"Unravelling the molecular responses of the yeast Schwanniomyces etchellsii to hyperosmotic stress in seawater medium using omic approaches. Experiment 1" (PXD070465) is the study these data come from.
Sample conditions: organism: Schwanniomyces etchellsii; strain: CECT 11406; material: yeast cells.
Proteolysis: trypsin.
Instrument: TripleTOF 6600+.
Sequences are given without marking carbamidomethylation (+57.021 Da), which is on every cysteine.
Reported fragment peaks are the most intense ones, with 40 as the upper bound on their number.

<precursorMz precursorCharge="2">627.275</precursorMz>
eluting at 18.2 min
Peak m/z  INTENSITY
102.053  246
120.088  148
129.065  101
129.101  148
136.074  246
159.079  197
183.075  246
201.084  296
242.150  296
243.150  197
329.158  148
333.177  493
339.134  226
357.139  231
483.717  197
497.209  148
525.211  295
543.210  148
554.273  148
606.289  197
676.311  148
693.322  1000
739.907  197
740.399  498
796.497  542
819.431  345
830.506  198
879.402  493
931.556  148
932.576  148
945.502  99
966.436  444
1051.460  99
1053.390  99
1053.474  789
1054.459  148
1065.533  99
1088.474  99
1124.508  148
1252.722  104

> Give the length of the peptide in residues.
Peptide length = 11 residues.

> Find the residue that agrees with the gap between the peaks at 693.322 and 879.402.
Observed 186.080, residue mass 186.079, matched to tryptophan (W).

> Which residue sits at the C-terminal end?
Lysine [K].

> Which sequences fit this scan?
EASSWSSWGEK, 99%

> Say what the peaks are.
y1-H2O 129.101
int(AS) 159.079
b2-H2O 183.075
b2 201.084
y3 333.177
b4-H2O 357.139
y8++ 483.717
b5-H2O 543.210
y5 606.289
y6 693.322
y7 879.402
y8 966.436
y9 1053.474
y10 1124.508

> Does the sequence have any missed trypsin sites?
Missed sites: 0.

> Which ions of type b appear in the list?
b2.

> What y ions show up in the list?
y3, y5, y6, y7, y8, y9 and y10.

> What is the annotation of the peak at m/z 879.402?
The signal at m/z 879.402 corresponds to y7, namely the last 7 residues (WSSWGEK), charge 1+.